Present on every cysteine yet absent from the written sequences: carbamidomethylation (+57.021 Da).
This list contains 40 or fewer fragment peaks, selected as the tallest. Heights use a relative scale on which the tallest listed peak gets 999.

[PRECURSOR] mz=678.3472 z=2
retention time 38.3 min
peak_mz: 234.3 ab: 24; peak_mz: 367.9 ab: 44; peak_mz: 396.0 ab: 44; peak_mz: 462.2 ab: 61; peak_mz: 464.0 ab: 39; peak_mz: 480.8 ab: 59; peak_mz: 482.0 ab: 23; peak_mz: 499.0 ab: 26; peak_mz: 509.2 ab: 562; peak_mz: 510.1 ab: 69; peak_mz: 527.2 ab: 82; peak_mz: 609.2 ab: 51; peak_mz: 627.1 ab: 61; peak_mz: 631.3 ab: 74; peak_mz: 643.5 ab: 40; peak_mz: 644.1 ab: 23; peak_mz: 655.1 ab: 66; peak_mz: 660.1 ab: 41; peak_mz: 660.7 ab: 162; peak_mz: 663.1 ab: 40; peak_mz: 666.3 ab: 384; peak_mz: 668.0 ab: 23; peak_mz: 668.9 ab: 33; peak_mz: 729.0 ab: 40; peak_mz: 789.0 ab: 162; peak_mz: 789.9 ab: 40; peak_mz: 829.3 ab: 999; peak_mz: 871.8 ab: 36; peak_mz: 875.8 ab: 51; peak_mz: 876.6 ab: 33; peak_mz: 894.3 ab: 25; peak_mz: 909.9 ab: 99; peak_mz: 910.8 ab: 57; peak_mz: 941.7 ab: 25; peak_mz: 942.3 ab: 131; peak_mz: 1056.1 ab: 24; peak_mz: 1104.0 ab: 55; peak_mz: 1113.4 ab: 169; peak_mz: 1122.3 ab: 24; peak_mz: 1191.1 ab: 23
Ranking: {"ELGNIYGFDISK": 0.99}
Modifications: none
Chemical formula: C62H94N14O20
Calculated monoisotopic mass: 1354.6769 Da
Explained intensity: 62%
Bonds covered: 6 of 11
Protein: Formate acetyltransferase (C8U37_10827, A0A2T5IKY9)
Position in protein: 224-235
Precursor neutral mass: 1354.680 Da
Order not shown by the fragments: E1-L2, G3-N4, D9-K12
Peak assignments: 829.3 [y7], 509.2 [b5-H2O], 666.3 [y6], 1113.4 [y10], 942.3 [y8], 527.2 [b5], 462.2 [y4], 609.2 [y5], 396.0 [b4-H2O], 894.3 [b8]

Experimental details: The sample was prepared from Trichococcus patagoniensis. Experimental condition: strain: DSM 18806T; material: cells; treatment: growth at 30 °C; extract: French press lysate, in-gel tryptic digest; fraction: gel slice a. Protease used: trypsin. Recorded with CID fragmentation (instrument: LTQ Orbitrap). Fragment tolerance: 0.5 m/z.